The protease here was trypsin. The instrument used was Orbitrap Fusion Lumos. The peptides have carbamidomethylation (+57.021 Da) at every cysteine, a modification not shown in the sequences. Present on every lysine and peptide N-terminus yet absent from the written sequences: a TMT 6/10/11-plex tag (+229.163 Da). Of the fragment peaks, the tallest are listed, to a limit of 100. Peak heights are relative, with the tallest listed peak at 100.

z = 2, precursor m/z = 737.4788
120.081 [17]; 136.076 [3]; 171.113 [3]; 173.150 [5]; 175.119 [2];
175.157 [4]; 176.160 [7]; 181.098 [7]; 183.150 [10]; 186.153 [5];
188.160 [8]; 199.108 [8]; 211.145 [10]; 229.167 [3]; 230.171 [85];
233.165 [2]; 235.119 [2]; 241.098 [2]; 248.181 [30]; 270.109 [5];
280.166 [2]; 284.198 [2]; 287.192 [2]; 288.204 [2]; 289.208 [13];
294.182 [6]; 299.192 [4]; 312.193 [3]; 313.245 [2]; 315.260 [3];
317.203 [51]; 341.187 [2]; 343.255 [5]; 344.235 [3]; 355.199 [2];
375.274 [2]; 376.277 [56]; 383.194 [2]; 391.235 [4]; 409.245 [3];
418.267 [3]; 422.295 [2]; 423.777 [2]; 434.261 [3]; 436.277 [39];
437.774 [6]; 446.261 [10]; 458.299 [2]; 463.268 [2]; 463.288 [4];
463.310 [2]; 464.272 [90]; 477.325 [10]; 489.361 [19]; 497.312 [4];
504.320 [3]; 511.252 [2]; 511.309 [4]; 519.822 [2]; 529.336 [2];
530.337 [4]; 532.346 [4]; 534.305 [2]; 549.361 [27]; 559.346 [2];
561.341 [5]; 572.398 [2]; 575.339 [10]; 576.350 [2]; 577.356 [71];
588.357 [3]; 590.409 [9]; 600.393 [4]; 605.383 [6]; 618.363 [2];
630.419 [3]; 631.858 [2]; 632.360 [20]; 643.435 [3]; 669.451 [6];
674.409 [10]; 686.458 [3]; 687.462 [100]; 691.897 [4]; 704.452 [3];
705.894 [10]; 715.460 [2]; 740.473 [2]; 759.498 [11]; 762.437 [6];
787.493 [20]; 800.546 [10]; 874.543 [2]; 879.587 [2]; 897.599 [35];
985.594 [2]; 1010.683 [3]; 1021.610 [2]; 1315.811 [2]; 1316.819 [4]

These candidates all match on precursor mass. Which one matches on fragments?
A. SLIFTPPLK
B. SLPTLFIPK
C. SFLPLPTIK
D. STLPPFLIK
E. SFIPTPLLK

The answer is C.

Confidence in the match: confident, 99%
Matched peaks: y1+ +K 376.277, y2+ +I 489.361, y3+ +T 590.409, y4+ +P 687.462, y4++ 344.235, y5+ +L 800.546, y6+ +P 897.599, y7+ +L 1010.683, b1+ +S 317.203, b2+ +F 464.272, b3+ +L 577.356, b4+ +P 674.409, b5+ +L 787.493, b7+ +PT 985.594, y3-H2O+ 572.398, y4-H2O+ 669.451, y6-H2O+ 879.587, b2-H2O+ 446.261, b3-H2O+ 559.346, a1+ 289.208, a2+ 436.277, a3+ 549.361, a5+ 759.498, int. PT-CO 171.113, int. PT-H2O 181.098, int. LP-CO 183.150, int. PT 199.108, int. LP 211.145, int. LPT-H2O 294.182, int. LPT 312.193, int. PLPT 409.245, Imm-F 120.081, intact tag 230.171